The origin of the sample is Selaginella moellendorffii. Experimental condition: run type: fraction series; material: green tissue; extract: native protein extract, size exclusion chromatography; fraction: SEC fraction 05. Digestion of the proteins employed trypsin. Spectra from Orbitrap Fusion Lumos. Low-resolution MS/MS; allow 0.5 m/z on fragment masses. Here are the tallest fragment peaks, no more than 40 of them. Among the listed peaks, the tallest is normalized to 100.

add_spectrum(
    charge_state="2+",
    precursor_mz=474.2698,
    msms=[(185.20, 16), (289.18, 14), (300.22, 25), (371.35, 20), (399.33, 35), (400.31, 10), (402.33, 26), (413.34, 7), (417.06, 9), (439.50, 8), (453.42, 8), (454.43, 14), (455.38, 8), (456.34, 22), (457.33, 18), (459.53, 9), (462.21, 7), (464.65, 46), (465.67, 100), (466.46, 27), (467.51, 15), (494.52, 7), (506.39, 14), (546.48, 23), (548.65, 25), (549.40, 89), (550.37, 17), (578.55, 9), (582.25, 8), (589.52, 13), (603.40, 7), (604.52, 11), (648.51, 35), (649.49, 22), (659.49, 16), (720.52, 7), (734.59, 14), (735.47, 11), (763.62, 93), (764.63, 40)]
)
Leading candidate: ALDVFLNR
P(correct): 0.99
Other possibilities: none
Modifications: none
Calculated mass: 946.5236 Da
Precursor mass error: +1.5 ppm
Matched intensity: 62%
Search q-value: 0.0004
Marked peaks: 465.67: p-H2O^2; 763.62: y6; 549.40: y4; 764.63: y6 isotope; 399.33: b4; 648.51: y5; 402.33: y3; 300.22: b3; 546.48: b5; 371.35: a4; 550.37: y4 isotope; 185.20: b2; 659.49: b6; 289.18: y2; 400.31: b4 isotope